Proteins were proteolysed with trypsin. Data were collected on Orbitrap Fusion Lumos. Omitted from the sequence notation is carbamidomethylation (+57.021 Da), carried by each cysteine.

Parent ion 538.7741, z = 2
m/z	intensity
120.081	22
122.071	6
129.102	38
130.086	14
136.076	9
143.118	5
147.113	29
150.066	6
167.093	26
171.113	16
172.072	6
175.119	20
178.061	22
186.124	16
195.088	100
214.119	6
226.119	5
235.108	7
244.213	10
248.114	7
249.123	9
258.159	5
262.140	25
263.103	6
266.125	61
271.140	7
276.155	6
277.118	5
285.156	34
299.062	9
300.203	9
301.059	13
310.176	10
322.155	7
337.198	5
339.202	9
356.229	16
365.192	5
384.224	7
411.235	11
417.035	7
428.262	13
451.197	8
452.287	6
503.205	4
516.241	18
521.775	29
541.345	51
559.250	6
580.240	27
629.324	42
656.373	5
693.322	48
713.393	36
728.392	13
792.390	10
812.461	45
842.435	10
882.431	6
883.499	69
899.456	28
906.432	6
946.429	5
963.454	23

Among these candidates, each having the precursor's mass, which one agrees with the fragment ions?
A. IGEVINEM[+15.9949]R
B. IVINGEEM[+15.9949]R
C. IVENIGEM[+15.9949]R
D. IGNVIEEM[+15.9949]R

Choice D, IGNVIEEM[+15.9949]R. Matches (b and y ions) = 6 for A, 5 for B, 4 for C and 11 for D.

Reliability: very strong
Fragment assignments: [(143.12, "a_2"), (171.11, "b_2"), (175.12, "y_1"), (285.16, "b_3"), (322.16, "y_2"), (356.23, "a_4"), (384.22, "b_4"), (451.20, "y_3"), (516.24, "y_4-CH4SO"), (580.24, "y_4"), (629.32, "y_5-CH4SO"), (693.32, "y_5"), (728.39, "y_6-CH4SO"), (792.39, "y_6"), (842.44, "y_7-CH4SO"), (899.46, "y_8-CH4SO"), (906.43, "y_7"), (946.43, "y_8-NH3"), (963.45, "y_8")]